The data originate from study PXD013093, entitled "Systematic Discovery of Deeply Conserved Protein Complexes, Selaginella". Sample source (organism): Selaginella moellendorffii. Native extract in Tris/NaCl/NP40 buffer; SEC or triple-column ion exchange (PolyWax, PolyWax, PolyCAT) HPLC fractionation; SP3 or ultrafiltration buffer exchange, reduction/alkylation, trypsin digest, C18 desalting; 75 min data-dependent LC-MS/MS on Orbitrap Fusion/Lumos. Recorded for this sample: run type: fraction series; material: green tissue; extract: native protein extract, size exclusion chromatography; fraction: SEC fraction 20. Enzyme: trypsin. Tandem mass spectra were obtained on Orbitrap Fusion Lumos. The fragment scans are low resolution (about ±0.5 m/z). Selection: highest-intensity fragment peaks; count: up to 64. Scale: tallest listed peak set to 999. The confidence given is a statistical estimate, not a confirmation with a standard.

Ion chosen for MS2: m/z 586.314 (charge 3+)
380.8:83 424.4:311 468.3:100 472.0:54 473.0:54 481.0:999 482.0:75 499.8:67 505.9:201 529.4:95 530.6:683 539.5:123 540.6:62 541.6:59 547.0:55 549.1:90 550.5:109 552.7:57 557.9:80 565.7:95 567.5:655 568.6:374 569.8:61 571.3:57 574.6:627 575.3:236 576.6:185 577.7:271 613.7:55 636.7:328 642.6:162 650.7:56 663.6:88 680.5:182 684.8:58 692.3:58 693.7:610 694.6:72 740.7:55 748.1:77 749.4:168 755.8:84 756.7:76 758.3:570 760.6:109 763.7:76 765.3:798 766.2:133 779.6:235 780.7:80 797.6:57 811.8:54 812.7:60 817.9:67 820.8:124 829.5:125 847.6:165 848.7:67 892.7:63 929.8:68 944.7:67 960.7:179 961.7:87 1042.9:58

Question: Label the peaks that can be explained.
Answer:
760.6  y6+
380.8  y6++
424.4  y7++ +S
481.0  y8++ +L
530.6  y9++ +V
636.7  y11++ +VL
693.7  y12++ +N
758.3  y13++ +E
505.9  y13+++
797.6  b7+
571.3  y4-NH3+

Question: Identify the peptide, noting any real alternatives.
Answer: EIENVLVLSGDHLYR
Match probability: 99%
Alternative assignments: none

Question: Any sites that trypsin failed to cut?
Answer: No, none.

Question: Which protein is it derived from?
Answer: Glucose-1-phosphate adenylyltransferase (SELMODRAFT_169778, D8RB04), residues 149 to 163 (shared; other genes: 2).